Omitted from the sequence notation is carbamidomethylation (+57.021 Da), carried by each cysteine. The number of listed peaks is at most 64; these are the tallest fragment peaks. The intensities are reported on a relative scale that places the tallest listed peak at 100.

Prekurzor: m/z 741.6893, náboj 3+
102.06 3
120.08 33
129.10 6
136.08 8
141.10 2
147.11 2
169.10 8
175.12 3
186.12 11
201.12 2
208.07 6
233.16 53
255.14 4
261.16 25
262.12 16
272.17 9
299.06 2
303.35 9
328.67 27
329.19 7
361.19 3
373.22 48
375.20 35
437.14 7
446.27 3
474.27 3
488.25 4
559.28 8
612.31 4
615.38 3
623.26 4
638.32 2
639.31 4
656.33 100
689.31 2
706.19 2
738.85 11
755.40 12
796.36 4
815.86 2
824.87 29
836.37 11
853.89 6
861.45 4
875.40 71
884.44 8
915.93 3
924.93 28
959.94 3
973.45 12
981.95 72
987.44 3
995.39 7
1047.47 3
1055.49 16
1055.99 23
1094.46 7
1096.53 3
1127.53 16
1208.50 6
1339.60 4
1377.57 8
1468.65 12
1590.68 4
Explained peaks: 175.12 (y1 +R); 272.17 (y2 +P); 373.22 (y3 +T); 488.25 (y4 +D); 559.28 (y5 +A); 656.33 (y6 +P); 328.67 (y6(2+)); 755.40 (y7 +V); 884.44 (y8 +E); 1127.53 (y11 +GGE); 689.31 (y13(2+) +ID[Cation:Na]); 738.85 (y14(2+) +V); 796.36 (y15(2+) +D); 824.87 (y16(2+) +G); 875.40 (y17(2+) +T); 924.93 (y18(2+) +V); 981.95 (y19(2+) +N); 1055.49 (y20(2+) +F); 261.16 (b2 +IF); 375.20 (b3 +N); 474.27 (b4 +V); 1096.53 (b10); 1468.65 (b14); 255.14 (y2-NH3); 638.32 (y6-H2O); 639.31 (y6-NH3); 815.86 (y16-H2O(2+)); 915.93 (y18-H2O(2+)); 973.45 (y19-NH3(2+)); 233.16 (a2); 446.27 (a4); 141.10 (PA-CO internal); 169.10 (PA internal); 201.12 (VT internal); 262.12 (FN internal); 361.19 (FNV internal); 102.06 (immonium E); 120.08 (immonium F); 1055.99 (y20(2+)+i)
Best hit: IFNVTGDVIDGGEEVPADTPR, carrying a sodium ion in place of a proton (+21.982 Da) at an undetermined site [90%]
From protein: ATP synthase subunit beta (atpD, B9L7Y7)
Protein positions: 90-110

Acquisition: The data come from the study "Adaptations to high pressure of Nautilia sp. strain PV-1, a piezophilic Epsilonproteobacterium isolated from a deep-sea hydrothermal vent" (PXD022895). Sample source (organism): Nautilia sp. PV-1. Enzymatic digestion was performed using trypsin. Spectra were acquired on Q Exactive HF.